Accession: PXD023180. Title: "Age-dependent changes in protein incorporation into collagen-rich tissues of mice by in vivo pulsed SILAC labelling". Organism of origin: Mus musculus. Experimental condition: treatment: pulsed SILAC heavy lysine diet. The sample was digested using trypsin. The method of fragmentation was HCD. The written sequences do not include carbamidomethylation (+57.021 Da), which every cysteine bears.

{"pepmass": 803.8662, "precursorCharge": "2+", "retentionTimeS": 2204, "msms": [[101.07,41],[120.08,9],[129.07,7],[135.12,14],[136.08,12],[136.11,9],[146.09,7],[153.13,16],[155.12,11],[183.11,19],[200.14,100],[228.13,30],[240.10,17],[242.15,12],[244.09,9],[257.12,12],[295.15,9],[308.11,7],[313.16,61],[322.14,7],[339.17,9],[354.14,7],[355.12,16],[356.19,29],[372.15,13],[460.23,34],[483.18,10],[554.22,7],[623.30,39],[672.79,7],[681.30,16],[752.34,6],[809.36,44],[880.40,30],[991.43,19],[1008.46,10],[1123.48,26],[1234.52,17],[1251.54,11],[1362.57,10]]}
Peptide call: NLQQDQAGEYFCK(+6.02) (high, 99%)
PTMs: a heavy SILAC label on K13; Calculated mass: 1605.7189 Da; Explained intensity: 86%; Bonds covered: 11 of 12; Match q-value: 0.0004; Species: Mus musculus
Annotation: 200.14 [a(2)] | 313.16 [y(2)] | 809.36 [y(6)] | 101.07 [Q immonium] | 623.30 [y(4)] | 460.23 [y(3)] | 880.40 [y(7)] | 228.13 [b(2)] | 356.19 [b(3)] | 1123.48 [y(9)] | 991.43 [y(8)-NH3] | 1234.52 [y(10)-NH3] | 153.13 [y(1)] | 681.30 [y(11)-H2O++] | 135.12 [y(1)-H2O] | 372.15 [int(QQD)] | 136.08 [Y immonium] | 257.12 [int(QQ)] | 242.15 [int(LQ)] | 1251.54 [y(10)] | 1362.57 [y(11)-NH3] | 1008.46 [y(8)] | 339.17 [b(3)-NH3] | 244.09 [int(QD)] | 295.15 [y(2)-H2O] | 136.11 [y(1)-NH3] | 120.08 [F immonium] | 308.11 [int(FC)] | 129.07 [int(AG)] | 752.34 [y(5)]